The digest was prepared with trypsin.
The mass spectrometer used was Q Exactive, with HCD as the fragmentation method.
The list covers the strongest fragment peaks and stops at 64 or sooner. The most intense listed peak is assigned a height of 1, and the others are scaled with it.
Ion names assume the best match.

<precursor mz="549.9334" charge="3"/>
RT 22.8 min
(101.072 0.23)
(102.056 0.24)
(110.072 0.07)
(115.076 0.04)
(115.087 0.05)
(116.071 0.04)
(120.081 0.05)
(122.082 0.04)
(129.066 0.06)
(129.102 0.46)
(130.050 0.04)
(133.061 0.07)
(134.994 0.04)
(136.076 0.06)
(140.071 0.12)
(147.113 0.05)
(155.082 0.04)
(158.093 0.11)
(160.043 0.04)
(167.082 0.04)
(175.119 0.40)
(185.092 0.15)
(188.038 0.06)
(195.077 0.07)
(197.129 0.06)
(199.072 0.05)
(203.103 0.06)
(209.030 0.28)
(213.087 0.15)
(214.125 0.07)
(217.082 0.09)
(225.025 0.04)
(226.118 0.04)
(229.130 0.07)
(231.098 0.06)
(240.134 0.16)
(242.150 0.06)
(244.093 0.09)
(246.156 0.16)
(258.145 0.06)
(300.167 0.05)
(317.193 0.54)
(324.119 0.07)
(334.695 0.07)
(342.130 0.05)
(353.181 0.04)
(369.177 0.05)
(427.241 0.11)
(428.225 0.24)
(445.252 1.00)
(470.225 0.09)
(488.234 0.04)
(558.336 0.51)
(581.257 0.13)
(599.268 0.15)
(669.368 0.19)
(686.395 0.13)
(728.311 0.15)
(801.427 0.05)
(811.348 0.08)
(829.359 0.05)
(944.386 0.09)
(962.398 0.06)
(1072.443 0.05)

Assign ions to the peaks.
y4 at 445.252, y3 at 317.193, y5 at 558.336, y1 at 175.119, y4-NH3 at 428.225, a1 at 102.056, imm. Q at 101.072, y6-NH3 at 669.368, y2 at 246.156, internal EK-H2O at 240.134, b2-H2O at 213.087, b6-H2O at 728.311, b5-H2O at 599.268, y6 at 686.395, y4-H2O at 427.241, y1-NH3 at 158.093, b8-H2O at 944.386, internal TD at 217.082, b4-H2O at 470.225, internal DQ at 244.093, y2-NH3 at 229.130, a2 at 203.103, internal EK at 258.145, internal QL at 242.150, b2 at 231.098, b8 at 962.398, b9-H2O at 1072.443, y3-NH3 at 300.167, b3-H2O at 342.130, internal TD-H2O at 199.072, y7 at 801.427, b7-H2O at 829.359, b4 at 488.234

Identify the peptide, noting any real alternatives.
ETEKEETDQLQAAR (confident)

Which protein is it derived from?
MPN domain-containing protein (BOX15_Mlig014975g3, A0A267FRP6), residues 338 to 351; number of other genes with the same peptide: 2.

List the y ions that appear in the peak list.
y1, y2, y3, y4, y5, y6 and y7.

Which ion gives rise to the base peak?
m/z 445.252: y4, the last 4 residues (QAAR), charge 1+.

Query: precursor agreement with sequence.
Referenced to the computed m/z of 549.9322, the error is +2.2 ppm.